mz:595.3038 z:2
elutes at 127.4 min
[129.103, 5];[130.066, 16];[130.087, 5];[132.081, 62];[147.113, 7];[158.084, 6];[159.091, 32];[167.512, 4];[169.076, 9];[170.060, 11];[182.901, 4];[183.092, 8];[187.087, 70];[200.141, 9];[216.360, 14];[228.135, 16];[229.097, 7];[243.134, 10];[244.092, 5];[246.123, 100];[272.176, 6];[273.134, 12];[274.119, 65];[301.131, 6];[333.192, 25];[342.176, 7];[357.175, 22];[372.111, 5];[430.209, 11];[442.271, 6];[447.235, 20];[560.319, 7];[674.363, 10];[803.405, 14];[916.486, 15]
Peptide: SWLENLNWK (99%)
Modifications: none
Elemental formula: C56H80N14O15
Mass error: +0.2 ppm
Source protein: O antigen biosynthesis protein (PMI3193, B4F149)
Neutral mass: 1188.593 Da
Residues whose order the peaks leave open: S1-W2
Matched peaks: 147.11 [y1+] | 333.19 [y2+] | 447.24 [y3+] | 560.32 [y4+] | 674.36 [y5+] | 803.41 [y6+] | 916.49 [y7+] | 274.12 [b2+] | 129.10 [y1-H2O+] | 130.09 [y1-NH3+] | 430.21 [y3-NH3+] | 246.12 [a2+] | 200.14 [internal NL-CO] | 228.14 [internal NL] | 243.13 [internal LE] | 244.09 [internal EN] | 273.13 [internal NW-CO] | 301.13 [internal NW] | 342.18 [internal NLN] | 357.18 [internal LEN] | 159.09 [imm W]

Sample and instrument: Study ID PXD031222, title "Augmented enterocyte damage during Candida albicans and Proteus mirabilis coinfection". Organisms in this study: Candida albicans and Proteus mirabilis HI4320. Sample conditions: strain: HI4320; medium: KBM cell culture medium; treatment: none (unconditioned medium); time: 5 h. The proteins had been digested by trypsin. Instrument used: Q Exactive HF.